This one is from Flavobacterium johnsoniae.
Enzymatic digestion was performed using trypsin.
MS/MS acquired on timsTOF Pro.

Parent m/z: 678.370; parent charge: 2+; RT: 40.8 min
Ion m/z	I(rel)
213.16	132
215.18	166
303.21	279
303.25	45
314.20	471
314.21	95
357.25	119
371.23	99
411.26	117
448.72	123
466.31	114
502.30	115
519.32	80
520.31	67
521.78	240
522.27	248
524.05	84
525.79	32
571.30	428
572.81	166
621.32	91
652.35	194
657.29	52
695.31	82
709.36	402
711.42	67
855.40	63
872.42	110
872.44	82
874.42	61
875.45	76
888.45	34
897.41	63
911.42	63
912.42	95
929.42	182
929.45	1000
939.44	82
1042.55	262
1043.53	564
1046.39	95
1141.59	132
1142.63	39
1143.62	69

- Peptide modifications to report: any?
  Modifications to report: none.

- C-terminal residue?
  That is arginine (R).

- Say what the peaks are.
  - 303.21: y2 +KR
- 652.35: y5 +GYE
- 709.36: y6 +G
- 872.42: y7 +Y
- 929.45: y8 +G
- 1042.55: y9 +L
- 521.78: y9 2+
- 1141.59: y10 +V
- 571.30: y10 2+
- 314.20: b3 +TIV
- 855.40: y7-NH3
- 911.42: y8-H2O
- 912.42: y8-NH3
- 466.31: b5-H2O

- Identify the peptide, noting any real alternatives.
  TIVLGYGGYEKR (99%)

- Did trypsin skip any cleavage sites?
  Missed sites: 1, after K11.

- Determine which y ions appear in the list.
  y2, y5, y6, y7, y8, y9 and y10.

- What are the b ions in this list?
  b3.